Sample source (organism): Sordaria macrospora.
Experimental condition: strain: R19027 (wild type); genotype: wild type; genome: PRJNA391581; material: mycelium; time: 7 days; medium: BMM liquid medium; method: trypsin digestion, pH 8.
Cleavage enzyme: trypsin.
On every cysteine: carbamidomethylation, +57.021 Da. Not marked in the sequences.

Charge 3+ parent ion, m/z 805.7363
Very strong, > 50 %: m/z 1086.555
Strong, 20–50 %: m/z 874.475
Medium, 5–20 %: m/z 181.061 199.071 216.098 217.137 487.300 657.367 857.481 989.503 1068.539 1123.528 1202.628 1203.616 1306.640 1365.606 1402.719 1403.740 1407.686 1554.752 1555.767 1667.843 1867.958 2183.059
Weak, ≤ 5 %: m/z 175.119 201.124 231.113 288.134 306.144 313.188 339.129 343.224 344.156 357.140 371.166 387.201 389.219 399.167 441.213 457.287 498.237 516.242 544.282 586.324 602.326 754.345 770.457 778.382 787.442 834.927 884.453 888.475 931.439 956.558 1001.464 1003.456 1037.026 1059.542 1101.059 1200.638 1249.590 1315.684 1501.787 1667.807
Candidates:
#1 SQQGFTVLFTGYPN[+0.9840]SGKDQIAR (confident, 99%)
Mods: deamidation on N14
Elemental formula: C107H163N29O35
Calculated mass: 2414.1866 Da
Cleavages seen: 14 of 21
Protein's organism: Sordaria macrospora
Residues the ladder does not order: S1-Q2, G4-F5, T6-V7, G11-Y12, G16-K17, Q19-A21
Marked peaks: [(175.119, "y1"), (487.300, "y4"), (602.326, "y5"), (787.442, "y7"), (874.475, "y8"), (989.503, "y9"), (1086.555, "y10"), (1306.640, "y12"), (1407.686, "y13"), (1554.752, "y14"), (1667.843, "y15"), (1867.958, "y17"), (216.098, "b2"), (344.156, "b3"), (1068.539, "y10-18"), (199.071, "b2-17"), (201.124, "int. TV"), (288.134, "int. GFT-18"), (306.144, "int. GFT"), (313.188, "int. QIA"), (357.140, "int. PN[+0.9840]SG"), (1555.767, "y14 M+1")]